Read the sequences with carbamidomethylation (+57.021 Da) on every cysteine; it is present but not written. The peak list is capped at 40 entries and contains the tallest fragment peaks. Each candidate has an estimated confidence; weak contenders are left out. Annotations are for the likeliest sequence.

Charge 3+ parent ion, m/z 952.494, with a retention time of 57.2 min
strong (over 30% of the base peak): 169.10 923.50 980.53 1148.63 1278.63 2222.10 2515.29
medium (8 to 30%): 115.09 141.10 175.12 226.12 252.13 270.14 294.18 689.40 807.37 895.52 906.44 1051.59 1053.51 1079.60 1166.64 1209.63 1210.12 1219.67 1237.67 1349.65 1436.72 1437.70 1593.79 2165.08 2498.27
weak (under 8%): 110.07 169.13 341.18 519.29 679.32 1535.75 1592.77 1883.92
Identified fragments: 175.12 = y1 +R; 679.32 = y5; 807.37 = y6 +Q; 906.44 = y7 +V; 1053.51 = y8 +F; 1278.63 = y10 +PQ; 1349.65 = y11 +A; 1436.72 = y12 +S; 1535.75 = y13 +V; 1592.77 = y14 +G; 1883.92 = y17 +GPH; 2165.08 = y20 +PAL; 2222.10 = y21 +G; 1209.63 = y23^2+ +PV; 2515.29 = y24 +P; 270.14 = b3 +ATP; 341.18 = b4 +A; 2498.27 = y24-NH3; 252.13 = b3-H2O; 141.10 = int PA-CO; 169.10 = int PA; 226.12 = int PQ; 294.18 = int PPV; 519.29 = int PAPPVG; 110.07 = immonium H
First choice: ATPAPPVGPALGPHGVSAPQFVQQFNDR
Probability correct: 0.98
Modifications: none
Monoisotopic mass: 2854.4515 Da
Bond coverage: 16 of 27
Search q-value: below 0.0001

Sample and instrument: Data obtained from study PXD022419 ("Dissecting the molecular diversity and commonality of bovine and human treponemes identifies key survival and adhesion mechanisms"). The protein sample was treated with trypsin for digestion. The instrument in this experiment was Q Exactive.